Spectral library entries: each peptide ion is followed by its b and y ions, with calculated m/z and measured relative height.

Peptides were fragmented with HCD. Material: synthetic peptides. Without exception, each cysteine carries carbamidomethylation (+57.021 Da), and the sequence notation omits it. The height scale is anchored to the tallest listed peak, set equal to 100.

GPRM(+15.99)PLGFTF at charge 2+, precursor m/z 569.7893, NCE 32
155.081;3% [b2]
166.086;89% [y1]
267.134;100% [y2]
278.139;2% [b5(2+)]
311.183;8% [b3]
334.681;4% [b6(2+)]
363.192;6% [b7(2+)]
436.726;12% [b8(2+)]
458.218;17% [b4]
487.250;14% [b9(2+)]
555.271;2% [b5]
668.355;35% [b6]
681.361;3% [y6]
725.376;37% [b7]
872.445;51% [b8]
973.492;10% [b9]

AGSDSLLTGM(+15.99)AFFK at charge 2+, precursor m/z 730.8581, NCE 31
129.066;10% [b2]
147.113;18% [y1]
216.098;13% [b3]
294.181;18% [y2]
331.125;27% [b4]
418.157;19% [b5]
441.250;16% [y3]
512.287;13% [y4]
531.241;18% [b6]
644.325;7% [b7]
659.322;5% [y5]
695.340;2% [y13(2+)]
716.344;56% [y6]
745.373;3% [b8]
802.394;2% [b9]
817.391;100% [y7]
930.475;90% [y8]
949.430;3% [b10]
1043.559;23% [y9]
1130.591;16% [y10]
1245.618;5% [y11]
1389.672;2% [y13]

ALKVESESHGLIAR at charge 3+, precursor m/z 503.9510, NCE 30
175.119;11% [y1]
185.128;15% [b2]
246.156;9% [y2]
313.223;4% [b3]
333.706;23% [y6(2+)]
359.240;12% [y3]
377.222;25% [y7(2+)]
412.292;15% [b4]
422.724;1% [b8(2+)]
441.743;4% [y8(2+)]
472.324;10% [y4]
485.259;40% [y9(2+)]
491.254;5% [b9(2+)]
519.764;5% [b10(2+)]
529.346;69% [y5]
549.781;60% [y10(2+)]
576.306;3% [b11(2+)]
599.315;100% [y11(2+)]
628.366;1% [b6]
632.848;1% [b12(2+)]
663.362;71% [y12(2+)]
666.405;14% [y6]
668.367;1% [b13(2+)]
719.904;2% [y13(2+)]
753.437;13% [y7]
757.409;2% [b7]
844.441;3% [b8]
882.479;4% [y8]
969.511;13% [y9]
1098.554;8% [y10]
1151.605;1% [b11]
1197.622;3% [y11]

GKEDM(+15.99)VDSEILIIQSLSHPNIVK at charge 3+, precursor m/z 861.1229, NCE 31
147.113;48% [y1]
186.124;31% [b2]
246.181;29% [y2]
315.166;19% [b3]
359.265;9% [y3]
397.730;5% [y7(2+)]
430.193;14% [b4]
473.308;8% [y4]
497.788;20% [y9(2+)]
504.203;13% [b9(2+)]
560.745;30% [b10(2+)]
561.817;12% [y10(2+)]
570.361;100% [y5]
577.229;7% [b5]
617.287;51% [b11(2+)]
618.359;29% [y11(2+)]
673.829;23% [b12(2+)]
676.297;17% [b6]
707.420;25% [y6]
730.371;13% [b13(2+)]
791.324;9% [b7]
794.452;59% [y7]
896.022;8% [y16(2+)]
907.536;31% [y8]
953.536;10% [y17(2+)]
994.568;89% [y9]
1007.399;50% [b9]
1120.483;71% [b10]
1122.627;63% [y10]
1168.594;14% [b21(2+)]
1233.567;83% [b11]
1235.711;62% [y11]
1346.651;47% [b12]
1348.795;25% [y12]

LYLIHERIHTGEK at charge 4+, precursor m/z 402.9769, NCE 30
147.113;23% [y1]
276.155;4% [y2]
277.155;26% [b2]
286.145;1% [y5(2+)]
333.177;10% [y3]
369.528;37% [y9(3+)]
390.239;2% [b3]
407.223;21% [y10(3+)]
420.738;3% [y7(2+)]
434.225;15% [y4]
444.918;17% [y11(3+)]
445.251;12% [b11(3+)]
485.259;19% [y8(2+)]
499.272;19% [y12(3+)]
553.789;100% [y9(2+)]
571.283;5% [y5]
610.331;72% [y10(2+)]
666.873;21% [y11(2+)]
667.372;14% [b11(2+)]
684.367;3% [y6]
840.469;3% [y7]
969.511;5% [y8]

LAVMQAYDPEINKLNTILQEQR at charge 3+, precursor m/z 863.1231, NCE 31
175.119;6% [y1]
185.128;48% [b2]
284.197;40% [b3]
303.178;13% [y2]
415.237;4% [b4]
432.220;6% [y3]
543.296;2% [b5]
560.279;10% [y4]
614.333;4% [b6]
621.862;4% [y10(2+)]
673.363;19% [y5]
678.883;5% [y11(2+)]
735.425;6% [y12(2+)]
786.447;10% [y6]
799.947;3% [y13(2+)]
848.473;100% [y14(2+)]
887.495;14% [y7]
892.423;3% [b8]
905.987;12% [y15(2+)]
987.518;17% [y16(2+)]
1001.537;35% [y8]
1014.545;5% [b18(2+)]
1023.037;28% [y17(2+)]
1078.575;17% [b19(2+)]
1087.066;12% [y18(2+)]
1114.621;28% [y9]
1152.586;13% [y19(2+)]
1202.120;3% [y20(2+)]
1237.639;3% [y21(2+)]
1242.716;9% [y10]
1356.759;20% [y11]
1469.844;4% [y12]
1695.939;9% [y14]
1810.966;2% [y15]

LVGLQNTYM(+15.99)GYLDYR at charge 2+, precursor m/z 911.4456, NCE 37
175.119;16% [y1]
213.160;15% [b2]
270.181;25% [b3]
338.182;100% [y2]
453.209;7% [y3]
566.293;8% [y4]
786.378;22% [y6]
933.413;7% [y7]
1096.477;6% [y8]

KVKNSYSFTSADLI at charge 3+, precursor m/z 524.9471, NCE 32
132.102;100% [y1]
228.171;6% [b2]
245.186;16% [y2]
279.174;1% [b5(2+)]
356.266;4% [b3]
360.706;1% [b6(2+)]
404.222;2% [b7(2+)]
470.309;2% [b4]
477.756;3% [b8(2+)]
518.282;1% [y5]
528.280;8% [b9(2+)]
557.341;3% [b5]
571.796;9% [b10(2+)]
607.314;6% [b11(2+)]
619.330;1% [y6]
664.828;73% [b12(2+)]
720.404;7% [b6]
807.436;6% [b7]
954.504;8% [b8]
1055.552;4% [b9]
1142.584;1% [b10]
1328.648;2% [b12]

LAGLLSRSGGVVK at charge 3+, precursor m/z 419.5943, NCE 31
147.113;39% [y1]
173.128;1% [y3(2+)]
185.128;23% [b2]
242.150;12% [b3]
246.181;21% [y2]
345.250;1% [y3]
355.234;1% [b4]
395.233;5% [y8(2+)]
402.271;1% [y4]
451.775;16% [y9(2+)]
459.293;1% [y5]
508.317;7% [y10(2+)]
536.827;100% [y11(2+)]
546.325;3% [y6]
572.346;91% [y12(2+)]
702.426;2% [y7]
789.458;11% [y8]
902.542;9% [y9]
912.526;1% [b10]
1011.595;1% [b11]
1072.647;1% [y11]

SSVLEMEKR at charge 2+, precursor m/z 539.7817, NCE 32
175.071;17% [b2]
175.119;40% [y1]
274.140;21% [b3]
282.152;1% [y4(2+)]
303.214;23% [y2]
346.673;4% [y5(2+)]
387.224;4% [b4]
403.215;35% [y6(2+)]
432.257;8% [y3]
452.750;21% [y7(2+)]
516.266;2% [b5]
563.297;37% [y4]
692.340;78% [y5]
776.349;1% [b7]
805.424;100% [y6]
904.492;19% [y7]
991.524;2% [y8]